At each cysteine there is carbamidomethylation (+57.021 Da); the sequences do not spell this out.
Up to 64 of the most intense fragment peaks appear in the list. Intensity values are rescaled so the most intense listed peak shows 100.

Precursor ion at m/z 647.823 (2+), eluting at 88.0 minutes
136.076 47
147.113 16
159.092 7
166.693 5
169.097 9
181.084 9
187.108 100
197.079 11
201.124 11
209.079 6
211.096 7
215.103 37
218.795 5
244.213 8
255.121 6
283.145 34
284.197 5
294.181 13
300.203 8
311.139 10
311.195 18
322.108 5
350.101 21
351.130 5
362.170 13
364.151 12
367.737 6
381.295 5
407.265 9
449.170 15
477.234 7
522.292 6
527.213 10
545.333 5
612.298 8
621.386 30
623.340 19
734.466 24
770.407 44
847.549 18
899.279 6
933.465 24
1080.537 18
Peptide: DVFYFTDIFK [0.99]
Theoretical neutral mass: 1293.6281 Da | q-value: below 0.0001 | From protein: Uncharacterized protein (EHI_057690, C4M701) | Protein positions: 130-139 | Observed mass: 1293.631 Da | Residues whose order the peaks leave open: D1-V2
Annotated peaks:
187.11 → a2
136.08 → Imm-Y
770.41 → y6
215.10 → b2
283.15 → internal FY-CO
933.47 → y7
623.34 → y5
1080.54 → y8
147.11 → y1
294.18 → y2
362.17 → b3
364.15 → internal FTD
527.21 → internal YFTD
311.14 → internal FY
407.27 → y3
477.23 → internal FTDI
522.29 → y4

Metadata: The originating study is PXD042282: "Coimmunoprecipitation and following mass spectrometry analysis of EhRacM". Organism(s): Entamoeba histolytica HM-1:IMSS. Experimental condition: strain: HM-1:IMSS; material: trophozoites; genotype: HA-EhRacM overexpression; treatment: DSP crosslinking; medium: BIS medium; extract: anti-HA co-immunoprecipitation eluate. enzyme=trypsin. The data come from Orbitrap Fusion Lumos.